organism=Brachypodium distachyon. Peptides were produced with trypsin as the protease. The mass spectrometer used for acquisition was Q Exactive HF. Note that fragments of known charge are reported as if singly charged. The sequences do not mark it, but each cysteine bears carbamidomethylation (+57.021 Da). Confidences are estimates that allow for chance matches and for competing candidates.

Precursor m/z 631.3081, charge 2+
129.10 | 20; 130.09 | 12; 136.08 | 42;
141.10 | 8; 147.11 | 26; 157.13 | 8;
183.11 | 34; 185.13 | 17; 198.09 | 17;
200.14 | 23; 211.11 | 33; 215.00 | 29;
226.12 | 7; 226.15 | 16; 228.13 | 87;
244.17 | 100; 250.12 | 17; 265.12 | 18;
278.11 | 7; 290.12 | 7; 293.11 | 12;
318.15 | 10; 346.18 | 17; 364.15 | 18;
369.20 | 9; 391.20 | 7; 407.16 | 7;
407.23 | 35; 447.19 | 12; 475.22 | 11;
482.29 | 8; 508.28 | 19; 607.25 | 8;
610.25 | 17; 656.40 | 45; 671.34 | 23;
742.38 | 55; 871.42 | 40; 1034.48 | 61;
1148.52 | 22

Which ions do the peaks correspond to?
147.11 is y(1) +K, 244.17 is y(2) +P, 407.23 is y(3) +Y, 508.28 is y(4) +T, 671.34 is y(5) +Y, 742.38 is y(6) +A, 871.42 is y(7) +E, 1034.48 is y(8) +Y, 1148.52 is y(9) +N, 228.13 is b(2) +IN, 391.20 is b(3) +Y, 129.10 is y(1)-H2O, 130.09 is y(1)-NH3, 226.15 is y(2)-H2O, 211.11 is b(2)-NH3, 200.14 is a(2), 250.12 is NY-CO internal, 265.12 is YT internal, 278.11 is NY internal, 293.11 is YE internal, 364.15 is YEA internal, 407.16 is NYE internal, 136.08 is Imm-Y

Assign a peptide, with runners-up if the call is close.
INYEAYTYPK (high, 99%)

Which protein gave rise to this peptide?
Thylakoid lumenal 29 kDa protein, chloroplastic (LOC100831503, I1J1F2), residues 347 to 356.

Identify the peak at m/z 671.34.
It is y(5) at m/z 671.34: the last 5 residues (YTYPK), charge 1+.